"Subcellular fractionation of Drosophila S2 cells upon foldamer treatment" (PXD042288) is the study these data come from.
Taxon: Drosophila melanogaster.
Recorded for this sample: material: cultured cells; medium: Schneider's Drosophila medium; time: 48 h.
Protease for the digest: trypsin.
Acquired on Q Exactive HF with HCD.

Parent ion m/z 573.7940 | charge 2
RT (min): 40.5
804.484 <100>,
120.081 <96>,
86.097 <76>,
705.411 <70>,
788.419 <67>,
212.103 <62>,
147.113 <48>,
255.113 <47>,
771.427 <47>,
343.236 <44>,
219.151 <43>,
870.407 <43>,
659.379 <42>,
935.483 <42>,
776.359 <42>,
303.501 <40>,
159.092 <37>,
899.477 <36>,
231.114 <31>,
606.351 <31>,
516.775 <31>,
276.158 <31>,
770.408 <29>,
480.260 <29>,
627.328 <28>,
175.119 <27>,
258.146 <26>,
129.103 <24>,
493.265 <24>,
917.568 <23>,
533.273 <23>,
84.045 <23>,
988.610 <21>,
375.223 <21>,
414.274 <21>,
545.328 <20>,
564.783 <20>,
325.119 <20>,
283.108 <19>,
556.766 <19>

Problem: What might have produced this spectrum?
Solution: NPFENGLVEK, high

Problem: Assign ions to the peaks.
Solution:
y1: 147.113
y2: 276.158
y3: 375.223
y5: 545.328
y6: 659.379
y7: 788.419
y8: 935.483
y9²⁺: 516.775
b2: 212.103
y1-H2O: 129.103
y2-H2O: 258.146
y7-H2O: 770.408
prec-H2O²⁺: 564.783
immonium E-H2O: 84.045
immonium L/I: 86.097
immonium F: 120.081
Another precursor seems to contribute: ASAIVVITTSGK [z=2] - y5 493.265, y6 606.351, y7 705.411, y8 804.484, y9 917.568, y10 988.610